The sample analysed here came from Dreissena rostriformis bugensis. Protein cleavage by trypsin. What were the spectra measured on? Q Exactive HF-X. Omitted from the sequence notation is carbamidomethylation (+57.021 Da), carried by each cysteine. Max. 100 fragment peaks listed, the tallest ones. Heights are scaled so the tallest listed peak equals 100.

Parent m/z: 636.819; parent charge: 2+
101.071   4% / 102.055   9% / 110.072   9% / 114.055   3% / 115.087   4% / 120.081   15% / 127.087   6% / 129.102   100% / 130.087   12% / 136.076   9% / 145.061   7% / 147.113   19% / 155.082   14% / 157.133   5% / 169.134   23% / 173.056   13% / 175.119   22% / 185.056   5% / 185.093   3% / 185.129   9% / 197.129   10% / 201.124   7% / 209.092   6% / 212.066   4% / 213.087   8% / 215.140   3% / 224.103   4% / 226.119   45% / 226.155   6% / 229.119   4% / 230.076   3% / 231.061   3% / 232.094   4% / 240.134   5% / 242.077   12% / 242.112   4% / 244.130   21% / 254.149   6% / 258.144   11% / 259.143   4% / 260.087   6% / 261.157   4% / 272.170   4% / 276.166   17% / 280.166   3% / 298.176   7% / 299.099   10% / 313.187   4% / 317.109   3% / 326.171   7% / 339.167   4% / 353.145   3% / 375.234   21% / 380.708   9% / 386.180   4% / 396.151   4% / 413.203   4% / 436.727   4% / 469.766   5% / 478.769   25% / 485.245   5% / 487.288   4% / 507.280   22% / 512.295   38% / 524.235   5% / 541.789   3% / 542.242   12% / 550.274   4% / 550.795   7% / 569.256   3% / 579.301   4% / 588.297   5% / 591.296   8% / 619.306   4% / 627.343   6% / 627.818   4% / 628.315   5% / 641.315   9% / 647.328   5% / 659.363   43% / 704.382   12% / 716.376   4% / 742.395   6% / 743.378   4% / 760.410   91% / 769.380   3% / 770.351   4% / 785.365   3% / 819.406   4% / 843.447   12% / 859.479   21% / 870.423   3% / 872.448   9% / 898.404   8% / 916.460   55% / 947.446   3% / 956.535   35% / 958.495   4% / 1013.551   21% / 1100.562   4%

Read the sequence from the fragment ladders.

The 2+ precursor ion, m/z 636.819, has neutral mass 1271.623 Da.

Take water plus a proton (19.018) as the start and read the y series from the C-terminus:
y1 175.119: +156.101 = R
y2 276.166: +101.047 = T
y3 375.234: +99.068 = V
y4 512.295: +137.061 = H
y5 659.363: +147.068 = F
y6 760.410: +101.047 = T
y7 859.479: +99.069 = V
y8 956.535: +97.056 = P
y9 1013.551: +57.016 = G
Final y -> MH+: 259.08 = tentatively C(+57.02) + V, or M + Q, order unknown

b ladder as read from the N-terminus, with a proton (1.007) as the base:
b2 173.056: +172.049 = tentatively D + G, order unknown
b3 260.087: +87.031 = S
b4 317.109: +57.022 = G
b? 898.404: +581.295 = a gap, left open
From the last b ion to the whole peptide (MH+, less water): 356.22 = a gap, left open

Partial sequence: [172.049]SGPVTFHVTR.

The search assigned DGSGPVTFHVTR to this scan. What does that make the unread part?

- DG: calculated 172.048, observed 172.049
The peptide's calculated mass is 1271.626 Da.

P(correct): 99%
Explained peaks: y_1 175.119 | y_2 276.166 | y_3 375.234 | y_4 512.295 | y_5 659.363 | y_6 760.410 | y_6^2 380.708 | y_7 859.479 | y_8 956.535 | y_8^2 478.769 | y_9 1013.551 | y_9^2 507.280 | y_10^2 550.795 | y_11^2 579.301 | b_2 173.056 | b_3 260.087 | b_4 317.109 | b_9 898.404 | y_2-NH3 259.143 | y_6-H2O 742.395 | y_6-NH3 743.378 | y_8-H2O^2 469.766 | y_10-H2O^2 541.789 | b_3-H2O 242.077 | b_4-H2O 299.099 | b_5-H2O 396.151 | a_2 145.061 | a_3 232.094 | precursor-H2O^2 627.818 | int. GP-CO 127.087 | int. GP 155.082 | int. PV-CO 169.134 | int. PV 197.129 | int. VT 201.124 | int. SGP-H2O 224.103 | int. SGP 242.112 | int. GPV 254.149 | int. PVT-H2O 280.166 | int. PVT 298.176 | int. TFH 386.180 | Imm-H 110.072 | Imm-F 120.081 | precursor-H2O^2 iso1 628.315